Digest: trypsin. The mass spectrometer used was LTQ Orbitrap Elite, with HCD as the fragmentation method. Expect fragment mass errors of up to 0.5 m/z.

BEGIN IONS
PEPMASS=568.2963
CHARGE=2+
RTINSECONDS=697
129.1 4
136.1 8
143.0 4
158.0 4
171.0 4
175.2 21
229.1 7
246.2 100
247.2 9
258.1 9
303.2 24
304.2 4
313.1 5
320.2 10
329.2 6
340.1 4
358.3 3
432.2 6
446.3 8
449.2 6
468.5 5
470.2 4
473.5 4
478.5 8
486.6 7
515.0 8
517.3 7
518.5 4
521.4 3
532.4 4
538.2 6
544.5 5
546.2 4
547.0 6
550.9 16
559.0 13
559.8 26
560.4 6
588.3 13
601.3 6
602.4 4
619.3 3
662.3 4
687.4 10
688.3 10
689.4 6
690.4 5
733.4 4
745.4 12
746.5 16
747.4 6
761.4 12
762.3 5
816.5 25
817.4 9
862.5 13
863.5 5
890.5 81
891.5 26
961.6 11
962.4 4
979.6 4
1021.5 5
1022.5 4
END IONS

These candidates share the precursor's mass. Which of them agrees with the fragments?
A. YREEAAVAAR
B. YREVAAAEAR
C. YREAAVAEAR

Answer: B, YREVAAAEAR. The matched b and y ions number 9 for A, 15 for B and 12 for C.

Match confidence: secure, 99%
Fragment ions: 158.0 is y1-NH3, 175.2 is y1, 229.1 is y2-NH3, 246.2 is y2, 303.2 is b2-NH3, 320.2 is b2, 358.3 is y3-NH3, 432.2 is b3-NH3, 446.3 is y4, 449.2 is b3, 517.3 is y5, 588.3 is y6, 601.3 is b5-H2O, 619.3 is b5, 687.4 is y7, 690.4 is b6, 733.4 is a7, 761.4 is b7, 762.3 is b7 iso1, 816.5 is y8, 817.4 is y8 iso1, 862.5 is a8, 890.5 is b8, 891.5 is b8 iso1, 961.6 is b9, 962.4 is b9 iso1